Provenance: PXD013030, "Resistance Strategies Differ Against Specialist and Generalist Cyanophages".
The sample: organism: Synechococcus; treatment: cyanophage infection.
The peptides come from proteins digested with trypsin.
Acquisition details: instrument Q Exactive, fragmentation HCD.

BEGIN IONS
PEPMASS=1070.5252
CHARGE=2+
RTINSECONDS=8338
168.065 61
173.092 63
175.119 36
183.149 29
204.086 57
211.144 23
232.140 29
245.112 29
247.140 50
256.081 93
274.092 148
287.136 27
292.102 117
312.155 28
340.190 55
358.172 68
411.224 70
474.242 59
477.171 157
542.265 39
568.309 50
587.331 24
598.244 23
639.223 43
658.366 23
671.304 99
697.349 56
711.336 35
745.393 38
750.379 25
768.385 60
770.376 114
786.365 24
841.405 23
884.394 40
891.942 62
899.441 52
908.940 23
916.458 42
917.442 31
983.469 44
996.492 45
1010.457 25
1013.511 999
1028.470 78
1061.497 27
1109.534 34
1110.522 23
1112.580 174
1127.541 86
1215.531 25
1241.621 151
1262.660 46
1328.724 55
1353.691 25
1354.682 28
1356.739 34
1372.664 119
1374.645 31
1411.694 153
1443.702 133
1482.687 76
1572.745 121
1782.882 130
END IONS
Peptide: ATGQPIEAMEVPGNSAINQGR
Chance of being right: 99%
Next best: none
Modifications: none
Elemental formula: C88H146N28O32S
Monoisotopic mass: 2139.0379 Da
Error: -0.9 ppm
Bond coverage: 15 of 20
Precursor neutral mass: 2139.036 Da
Peak labels: 173.092 b2; 175.119 y1; 183.149 int. PI-CO; 211.144 int. PI; 232.140 y2; 287.136 int. TGQ; 358.172 b4; 411.224 int. PIEA; 474.242 y4; 542.265 int. PIEAM; 568.309 b6; 587.331 y5; 658.366 y6; 671.304 int. PIEAME; 697.349 b7; 745.393 y7; 750.379 b8-H2O; 768.385 b8; 891.942 y17 2+; 916.458 y9; 996.492 y10-NH3; 1010.457 b10-H2O; 1013.511 y10; 1028.470 b10; 1109.534 b11-H2O; 1110.522 b11-NH3; 1112.580 y11; 1127.541 b11; 1241.621 y12; 1372.664 y13; 1443.702 y14; 1482.687 b15; 1572.745 y15; 1782.882 y17